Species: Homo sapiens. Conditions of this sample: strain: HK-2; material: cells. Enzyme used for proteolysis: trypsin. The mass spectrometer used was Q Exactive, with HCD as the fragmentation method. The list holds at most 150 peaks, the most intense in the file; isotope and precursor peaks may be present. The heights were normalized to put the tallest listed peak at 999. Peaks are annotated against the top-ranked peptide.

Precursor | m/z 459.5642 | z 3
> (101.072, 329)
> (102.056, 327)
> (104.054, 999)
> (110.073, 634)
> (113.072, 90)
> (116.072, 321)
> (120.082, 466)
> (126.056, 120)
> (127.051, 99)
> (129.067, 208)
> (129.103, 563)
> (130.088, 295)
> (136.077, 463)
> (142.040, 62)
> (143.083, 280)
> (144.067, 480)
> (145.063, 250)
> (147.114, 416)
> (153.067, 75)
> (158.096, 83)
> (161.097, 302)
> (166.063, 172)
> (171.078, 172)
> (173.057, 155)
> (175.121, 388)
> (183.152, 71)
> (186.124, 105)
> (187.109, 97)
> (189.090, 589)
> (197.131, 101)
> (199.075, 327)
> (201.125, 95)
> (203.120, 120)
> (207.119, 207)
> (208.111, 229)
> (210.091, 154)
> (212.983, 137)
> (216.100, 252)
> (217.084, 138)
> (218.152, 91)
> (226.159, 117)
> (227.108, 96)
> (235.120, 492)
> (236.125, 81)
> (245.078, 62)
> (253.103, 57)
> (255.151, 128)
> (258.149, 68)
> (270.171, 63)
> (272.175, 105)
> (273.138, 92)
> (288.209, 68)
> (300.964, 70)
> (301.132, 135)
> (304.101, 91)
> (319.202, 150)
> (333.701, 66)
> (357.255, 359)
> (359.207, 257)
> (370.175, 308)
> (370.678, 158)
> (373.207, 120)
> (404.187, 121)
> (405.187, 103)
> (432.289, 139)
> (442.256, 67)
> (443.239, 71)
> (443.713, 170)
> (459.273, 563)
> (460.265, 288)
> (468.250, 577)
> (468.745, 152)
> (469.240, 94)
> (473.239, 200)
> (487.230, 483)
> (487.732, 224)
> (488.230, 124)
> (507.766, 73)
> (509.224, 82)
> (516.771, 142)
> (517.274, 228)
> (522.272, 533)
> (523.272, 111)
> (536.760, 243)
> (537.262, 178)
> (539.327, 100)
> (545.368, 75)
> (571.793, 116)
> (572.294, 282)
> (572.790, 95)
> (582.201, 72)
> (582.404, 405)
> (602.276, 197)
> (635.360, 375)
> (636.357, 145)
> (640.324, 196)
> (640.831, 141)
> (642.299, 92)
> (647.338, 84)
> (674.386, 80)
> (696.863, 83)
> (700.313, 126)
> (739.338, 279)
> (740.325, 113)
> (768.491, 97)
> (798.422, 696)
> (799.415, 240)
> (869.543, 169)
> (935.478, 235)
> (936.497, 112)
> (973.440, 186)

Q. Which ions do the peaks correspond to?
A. 175.12 y1 +R; 272.18 y2 +P; 359.21 y3 +S; 522.27 y4 +Y; 635.36 y5 +I; 798.42 y6 +Y; 935.48 y7 +H; 516.77 y8 2+ +P; 217.08 b2 +DT; 158.10 y1-NH3; 255.15 y2-NH3; 507.77 y8-H2O 2+; 571.79 y9-H2O 2+; 572.29 y9-NH3 2+; 199.08 b2-H2O; 189.09 a2; 101.07 Q immonium; 110.07 H immonium; 136.08 Y immonium; 523.27 y4 isotope; 572.79 y9-NH3 2+ isotope; 636.36 y5 isotope

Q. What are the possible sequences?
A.
  DTQPHYIYSPR | confident, 99%